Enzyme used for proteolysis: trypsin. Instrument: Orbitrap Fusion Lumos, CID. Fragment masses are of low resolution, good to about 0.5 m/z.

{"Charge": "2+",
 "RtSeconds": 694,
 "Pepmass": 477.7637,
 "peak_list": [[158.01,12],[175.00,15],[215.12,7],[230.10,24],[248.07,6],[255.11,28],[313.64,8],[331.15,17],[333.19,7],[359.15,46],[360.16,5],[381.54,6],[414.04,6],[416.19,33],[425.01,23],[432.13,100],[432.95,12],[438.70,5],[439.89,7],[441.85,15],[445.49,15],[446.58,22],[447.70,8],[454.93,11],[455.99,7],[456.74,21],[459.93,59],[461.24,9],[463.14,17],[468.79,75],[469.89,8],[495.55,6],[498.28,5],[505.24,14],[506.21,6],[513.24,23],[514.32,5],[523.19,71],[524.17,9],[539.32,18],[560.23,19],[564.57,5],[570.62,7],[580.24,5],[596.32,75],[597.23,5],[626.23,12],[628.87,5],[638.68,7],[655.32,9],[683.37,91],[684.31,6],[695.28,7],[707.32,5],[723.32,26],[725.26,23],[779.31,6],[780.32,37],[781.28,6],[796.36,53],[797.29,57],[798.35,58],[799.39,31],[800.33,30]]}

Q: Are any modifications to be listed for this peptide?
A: Yes, record a TMT 6/10/11-plex tag on the N-terminus and oxidation on P4.

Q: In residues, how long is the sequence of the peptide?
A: It has 7 residues.

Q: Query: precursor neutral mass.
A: Using (m/z − 1.00728) × 2, the mass is 953.513 Da.

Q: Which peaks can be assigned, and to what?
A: 175.00 y1, 539.32 y5, 596.32 y6, 359.15 b1, 416.19 b2, 513.24 b3, 626.23 b4, 683.37 b5, 780.32 b6, 158.01 y1-17, 255.11 y2-17, 331.15 a1, 655.32 a5, 468.79 parent-18^2, 360.16 b1 isotope, 514.32 b3 isotope, 597.23 y6 isotope, 684.31 b5 isotope, 781.28 b6 isotope

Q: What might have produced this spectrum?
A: [TMT6plex]-EGPP[Oxidation]GPR [90%]

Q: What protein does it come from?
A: Anion exchange protein 3 (Slc4a3, P16283), residues 876 to 882; number of other genes with the same peptide: 2.